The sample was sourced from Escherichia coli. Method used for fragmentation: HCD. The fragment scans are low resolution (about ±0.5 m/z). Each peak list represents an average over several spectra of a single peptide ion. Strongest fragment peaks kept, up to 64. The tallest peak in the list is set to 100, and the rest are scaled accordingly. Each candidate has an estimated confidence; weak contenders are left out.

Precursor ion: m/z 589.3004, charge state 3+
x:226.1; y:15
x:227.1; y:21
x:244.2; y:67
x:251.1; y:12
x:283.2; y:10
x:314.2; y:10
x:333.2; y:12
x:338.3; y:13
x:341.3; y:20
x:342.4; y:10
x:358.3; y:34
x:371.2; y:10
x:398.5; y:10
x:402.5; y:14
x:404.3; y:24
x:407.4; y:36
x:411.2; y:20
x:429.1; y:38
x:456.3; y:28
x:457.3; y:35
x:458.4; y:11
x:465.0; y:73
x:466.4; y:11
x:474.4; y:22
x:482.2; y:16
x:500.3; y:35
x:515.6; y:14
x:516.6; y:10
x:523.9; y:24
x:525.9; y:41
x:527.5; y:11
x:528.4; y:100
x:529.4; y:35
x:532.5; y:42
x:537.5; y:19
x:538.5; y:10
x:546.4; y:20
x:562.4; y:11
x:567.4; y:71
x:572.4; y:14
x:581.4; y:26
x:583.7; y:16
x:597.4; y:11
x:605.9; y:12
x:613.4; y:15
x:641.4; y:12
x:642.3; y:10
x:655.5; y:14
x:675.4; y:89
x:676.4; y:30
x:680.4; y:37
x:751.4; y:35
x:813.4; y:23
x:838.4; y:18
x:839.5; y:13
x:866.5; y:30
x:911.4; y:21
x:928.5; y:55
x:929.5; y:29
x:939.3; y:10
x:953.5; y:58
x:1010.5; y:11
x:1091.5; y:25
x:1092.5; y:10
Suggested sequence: KRLENGDDYFAVNPK
Assignment confidence: 0.99
PTMs: none
Molecular formula: C78H120N22O25
Protein match: Glutathione S-transferase GstA (gstA, P0A9D2)
Order not shown by the fragments: K1-N5, G6-D7, P14-K15
Ion assignments: 244.2 y(2); 358.3 y(3); 457.3 y(4); 528.4 y(5); 675.4 y(6); 338.3 y(6)^2; 838.4 y(7); 953.5 y(8); 641.4 b(5); 813.4 b(7); 407.4 b(7)^2; 928.5 b(8); 465.0 b(8)^2; 1091.5 b(9); 546.4 b(9)^2; 655.5 b(11)^2; 341.3 y(3)-17; 680.4 b(6)-18; 537.5 b(9)-18^2; 613.4 a(5); 458.4 y(4) 13C; 529.4 y(5) 13C; 676.4 y(6) 13C; 929.5 b(8) 13C; 1092.5 b(9) 13C